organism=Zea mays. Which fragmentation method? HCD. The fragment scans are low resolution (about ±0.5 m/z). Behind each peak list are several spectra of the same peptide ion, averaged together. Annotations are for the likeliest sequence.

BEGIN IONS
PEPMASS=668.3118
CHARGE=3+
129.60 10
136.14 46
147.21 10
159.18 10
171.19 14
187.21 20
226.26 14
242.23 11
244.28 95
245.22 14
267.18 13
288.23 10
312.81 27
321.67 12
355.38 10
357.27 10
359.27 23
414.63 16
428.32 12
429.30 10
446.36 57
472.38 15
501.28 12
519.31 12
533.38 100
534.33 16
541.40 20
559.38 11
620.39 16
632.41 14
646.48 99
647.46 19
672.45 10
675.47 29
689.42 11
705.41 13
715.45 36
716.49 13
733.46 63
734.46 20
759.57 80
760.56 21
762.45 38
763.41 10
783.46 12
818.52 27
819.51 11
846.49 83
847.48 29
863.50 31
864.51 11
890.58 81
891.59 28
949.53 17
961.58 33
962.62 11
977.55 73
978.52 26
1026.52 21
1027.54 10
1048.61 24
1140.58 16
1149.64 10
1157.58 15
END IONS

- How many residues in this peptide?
  18 residues.

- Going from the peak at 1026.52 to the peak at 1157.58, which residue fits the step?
  The step is 131.06; methionine (M) has residue mass 131.04 and matches it.

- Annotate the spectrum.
  immonium Y (136.14) | y1 (147.21) | b2-H2O or y2-H2O (226.26) | y2 or b2 (244.28) | y3 or b3 (359.27) | b4 (472.38) | b5 (632.41) | y7 (675.47) | a6 (705.41) | b6-H2O (715.45) | b6-H2O isotope (716.49) | b6 (733.46) | b6 isotope (734.46) | y8 (762.45) | y8 isotope (763.41) | a7 (818.52) | b7 (846.49) | b7 isotope (847.48) | y9 (863.50) | y9 isotope (864.51) | a8 (949.53) | b8 (977.55) | b8 isotope (978.52) | y10 (1026.52) | y10 isotope (1027.54) | b9 (1140.58) | y11 (1157.58)

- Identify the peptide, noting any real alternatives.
  RSDIC[+57.0215]TIMYTSGTTGDPK
Chance of being right: 0.99
Lower-ranked matches: none found

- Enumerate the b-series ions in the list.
  b4, b5, b6, b7, b8 and b9.

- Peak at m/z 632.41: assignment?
  The m/z 632.41 peak is b5, meaning the first 5 residues (RSDIC), charge 1+.

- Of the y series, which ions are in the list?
  y1, y7, y8, y9, y10 and y11.